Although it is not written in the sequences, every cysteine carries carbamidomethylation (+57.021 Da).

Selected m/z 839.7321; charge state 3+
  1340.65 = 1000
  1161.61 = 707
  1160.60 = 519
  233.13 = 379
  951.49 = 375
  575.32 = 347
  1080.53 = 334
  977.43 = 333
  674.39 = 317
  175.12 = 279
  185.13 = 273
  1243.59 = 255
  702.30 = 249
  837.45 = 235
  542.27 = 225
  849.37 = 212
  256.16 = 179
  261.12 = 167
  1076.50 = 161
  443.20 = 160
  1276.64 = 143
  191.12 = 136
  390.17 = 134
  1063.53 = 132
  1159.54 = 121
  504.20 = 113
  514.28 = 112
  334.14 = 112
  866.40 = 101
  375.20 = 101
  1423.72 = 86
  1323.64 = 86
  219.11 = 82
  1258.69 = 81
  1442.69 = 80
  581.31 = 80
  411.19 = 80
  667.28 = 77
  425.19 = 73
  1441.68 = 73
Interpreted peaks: y(1) (175.12), LA internal (185.13), a(2) (191.12), b(2) (219.11), PY-CO internal (233.13), PY internal (261.12), y(3) (375.20), PYE internal (390.17), b(7) 2+ (425.19), b(4) (443.20), PYEN internal (504.20), a(5) (514.28), b(5) (542.27), y(5) (575.32), PYENY internal (667.28), y(6) (674.39), b(6) (702.30), y(7) (837.45), b(7) (849.37), y(8) (951.49), b(8) (977.43), b(9) (1076.50), y(9) (1080.53), b(10)-H2O (1159.54), y(10) (1243.59), y(11) (1340.65), y(12) (1441.68), y(12) isotope (1442.69)
Plausible peptides:
1. AFSHVCFQVTPYENYVSLAER [0.99]
Mods: only the fixed ones
Formula: C114H165N29O34S
Theoretical neutral mass: 2516.1794 Da
Error: -2.0 ppm
Intensity explained: 74%
Cleavages seen: 16 of 20
Measured neutral mass: 2516.174 Da

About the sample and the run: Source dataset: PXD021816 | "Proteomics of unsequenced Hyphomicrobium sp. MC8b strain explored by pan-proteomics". The sample under study is from Hyphomicrobium sp. MC8b. Conditions of this sample: strain: MC8b; material: cells; medium: mineral minimal medium; time: exponential phase; genome: PRJEB40967. Enzyme used for proteolysis: trypsin. The measurements were made on Q Exactive HF.